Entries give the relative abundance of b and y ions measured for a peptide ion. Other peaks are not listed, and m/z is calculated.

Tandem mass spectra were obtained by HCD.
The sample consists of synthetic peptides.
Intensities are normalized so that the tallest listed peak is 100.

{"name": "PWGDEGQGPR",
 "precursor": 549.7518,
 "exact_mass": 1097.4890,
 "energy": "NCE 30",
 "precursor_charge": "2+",
 "ions": [[1001.444,54,"y9"],[827.332,1,"b8"],[815.364,100,"y8"],[770.310,1,"b7"],[758.343,9,"y7"],[643.316,19,"y6"],[585.230,2,"b5"],[514.273,10,"y5"],[501.225,7,"y9++"],[457.252,1,"y4"],[456.188,5,"b4"],[341.161,3,"b3"],[329.193,5,"y3"],[284.139,26,"b2"],[272.172,1,"y2"],[175.119,1,"y1"]]}

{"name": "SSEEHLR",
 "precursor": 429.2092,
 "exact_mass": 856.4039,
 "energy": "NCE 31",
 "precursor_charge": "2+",
 "ions": [[770.379,30,"y6"],[683.347,99,"y5"],[570.215,3,"b5"],[554.305,100,"y4"],[433.157,2,"b4"],[425.262,83,"y3"],[385.693,68,"y6++"],[342.177,14,"y5++"],[304.114,4,"b3"],[288.203,45,"y2"],[277.656,7,"y4++"],[175.119,57,"y1"],[175.071,40,"b2"]]}

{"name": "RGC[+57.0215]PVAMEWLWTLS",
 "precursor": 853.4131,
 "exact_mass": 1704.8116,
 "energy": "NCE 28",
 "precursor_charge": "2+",
 "ions": [[1487.692,9,"b12"],[1386.645,27,"b11"],[1200.565,100,"b10"],[1087.481,59,"b9"],[901.402,64,"b8"],[772.359,17,"b7"],[744.350,15,"b12++"],[693.826,24,"b11++"],[641.319,14,"b6"],[619.345,2,"y5"],[600.786,29,"b10++"],[570.282,14,"b5"],[544.244,32,"b9++"],[506.261,8,"y4"],[451.205,12,"b8++"],[386.683,2,"b7++"],[374.160,5,"b3"],[320.182,5,"y3"],[219.134,13,"y2"]]}

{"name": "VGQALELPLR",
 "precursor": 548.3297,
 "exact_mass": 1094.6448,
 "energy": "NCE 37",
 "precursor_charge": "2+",
 "ions": [[996.584,34,"y9"],[939.562,6,"y8"],[811.504,91,"y7"],[740.466,85,"y6"],[627.382,90,"y5"],[598.320,1,"b6"],[498.340,100,"y4"],[469.277,2,"b5"],[385.256,78,"y3"],[370.737,1,"y6++"],[356.193,15,"b4"],[288.203,4,"y2"],[285.156,54,"b3"],[175.119,35,"y1"],[157.097,21,"b2"]]}

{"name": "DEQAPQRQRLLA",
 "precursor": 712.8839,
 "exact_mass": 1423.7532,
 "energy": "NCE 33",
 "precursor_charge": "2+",
 "ions": [[1052.632,1,"y9"],[981.595,2,"y8"],[953.444,1,"b8"],[825.385,3,"b7"],[756.484,1,"y6"],[668.360,10,"b11++"],[655.370,100,"y11++"],[611.818,6,"b10++"],[600.383,7,"y5"],[590.849,37,"y10++"],[555.276,21,"b9++"],[526.820,7,"y9++"],[491.301,10,"y8++"],[472.324,4,"y4"],[444.173,13,"b4"],[442.775,1,"y7++"],[378.746,1,"y6++"],[373.135,34,"b3"],[316.223,1,"y3"],[245.077,18,"b2"],[203.139,6,"y2"]]}

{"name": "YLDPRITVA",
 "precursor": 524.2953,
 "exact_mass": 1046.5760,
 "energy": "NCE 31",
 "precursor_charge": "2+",
 "ions": [[958.536,2,"b8"],[884.520,4,"y8"],[859.467,8,"b7"],[771.436,13,"y7"],[656.409,100,"y6"],[645.336,1,"b5"],[430.237,1,"b7++"],[392.182,5,"b3"],[277.155,10,"b2"],[189.123,2,"y2"]]}

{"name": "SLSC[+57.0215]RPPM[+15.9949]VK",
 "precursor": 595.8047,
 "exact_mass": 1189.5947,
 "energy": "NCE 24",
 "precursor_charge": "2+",
 "ions": [[1044.496,49,"b9"],[990.486,100,"y8"],[945.428,32,"b8"],[903.454,17,"y7"],[604.287,58,"b5"],[522.752,17,"b9++"],[495.747,80,"y8++"],[473.218,12,"b8++"],[246.181,15,"y2"],[201.123,41,"b2"],[147.113,57,"y1"]]}

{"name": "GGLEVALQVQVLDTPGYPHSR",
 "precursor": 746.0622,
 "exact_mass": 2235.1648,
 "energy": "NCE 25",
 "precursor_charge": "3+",
 "ions": [[1596.813,1,"y14"],[1468.754,7,"y13"],[1423.779,2,"b14"],[1369.686,14,"y12"],[1322.731,3,"b13"],[1241.627,20,"y11"],[1142.559,42,"y10"],[1094.620,9,"b11"],[1029.475,48,"y9"],[1005.026,26,"y18++"],[995.552,7,"b10"],[940.505,58,"y17++"],[914.448,42,"y8"],[890.971,100,"y16++"],[867.493,19,"b9"],[855.452,56,"y15++"],[813.400,96,"y7"],[798.910,34,"y14++"],[768.425,10,"b8"],[734.881,31,"y13++"],[716.347,12,"y6"],[685.347,15,"y12++"],[659.326,5,"y5"],[640.366,23,"b7"],[621.317,6,"y11++"],[571.783,8,"y10++"],[527.282,29,"b6"],[515.241,4,"y9++"],[496.263,61,"y4"],[457.728,14,"y8++"],[456.245,35,"b5"],[407.204,38,"y7++"],[399.210,2,"y3"],[358.677,1,"y6++"],[357.177,53,"b4"],[330.167,4,"y5++"],[262.151,6,"y2"],[248.635,5,"y4++"],[228.134,46,"b3"],[175.119,5,"y1"],[115.050,1,"b2"]]}

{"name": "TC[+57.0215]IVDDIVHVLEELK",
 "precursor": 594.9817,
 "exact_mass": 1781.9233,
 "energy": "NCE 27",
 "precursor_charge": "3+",
 "ions": [[1408.768,1,"y12"],[1309.700,6,"y11"],[1194.673,2,"y10"],[1079.646,2,"y9"],[966.562,9,"y8"],[916.444,1,"b8"],[867.493,15,"y7"],[841.445,8,"y14++"],[817.376,1,"b7"],[761.430,100,"y13++"],[730.435,7,"y6"],[704.888,74,"y12++"],[704.292,2,"b6"],[697.853,1,"b12++"],[655.354,26,"y11++"],[633.332,1,"b11++"],[631.366,6,"y5"],[597.840,8,"y10++"],[576.790,1,"b10++"],[540.327,5,"y9++"],[527.255,2,"b9++"],[518.282,3,"y4"],[483.785,3,"y8++"],[474.238,2,"b4"],[434.250,7,"y7++"],[389.239,3,"y3"],[375.170,9,"b3"],[262.086,45,"b2"],[260.197,10,"y2"],[147.113,4,"y1"]]}

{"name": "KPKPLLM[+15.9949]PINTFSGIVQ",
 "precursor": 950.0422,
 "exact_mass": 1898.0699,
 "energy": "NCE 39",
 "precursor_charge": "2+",
 "ions": [[1148.686,3,"b10"],[1034.643,7,"b9"],[824.506,19,"b7"],[770.931,3,"b14++"],[698.905,3,"b12++"],[677.471,14,"b6"],[625.370,7,"b11++"],[574.847,5,"b10++"],[564.387,6,"b5"],[517.825,6,"b9++"],[461.283,3,"b8++"],[354.250,12,"b3"],[246.145,55,"y2"],[226.155,45,"b2"],[147.076,100,"y1"]]}